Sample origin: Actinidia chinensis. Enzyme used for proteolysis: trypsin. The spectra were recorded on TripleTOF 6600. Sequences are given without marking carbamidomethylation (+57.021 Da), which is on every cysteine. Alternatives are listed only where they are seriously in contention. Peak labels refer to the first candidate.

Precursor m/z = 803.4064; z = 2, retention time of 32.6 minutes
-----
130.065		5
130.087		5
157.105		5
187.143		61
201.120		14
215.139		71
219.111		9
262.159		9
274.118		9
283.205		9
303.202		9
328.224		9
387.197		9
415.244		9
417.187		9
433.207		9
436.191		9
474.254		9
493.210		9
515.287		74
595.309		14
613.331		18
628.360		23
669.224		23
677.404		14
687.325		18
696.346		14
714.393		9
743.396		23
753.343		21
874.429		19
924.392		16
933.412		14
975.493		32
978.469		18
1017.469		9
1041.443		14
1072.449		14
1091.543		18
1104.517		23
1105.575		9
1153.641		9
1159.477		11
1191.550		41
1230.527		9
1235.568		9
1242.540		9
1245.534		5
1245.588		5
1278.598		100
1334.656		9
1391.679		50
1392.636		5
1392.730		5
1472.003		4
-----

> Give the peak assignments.
303.20 is y3 +GVK; 515.29 is y5 +PD; 628.36 is y6 +I; 743.40 is y7 +D; 874.43 is y8 +M; 975.49 is y9 +T; 1104.52 is y10 +E; 1191.55 is y11 +S; 1278.60 is y12 +S; 1391.68 is y13 +L; 696.35 is y13^2; 215.14 is b2 +TI; 328.22 is b3 +L; 1091.54 is b10; 130.09 is y1-NH3; 687.33 is y13-H2O^2; 613.33 is b6-H2O; 187.14 is a2

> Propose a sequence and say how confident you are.
TILSSETMDIPDGVK (confidence 0.99)

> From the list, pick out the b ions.
b2, b3 and b10.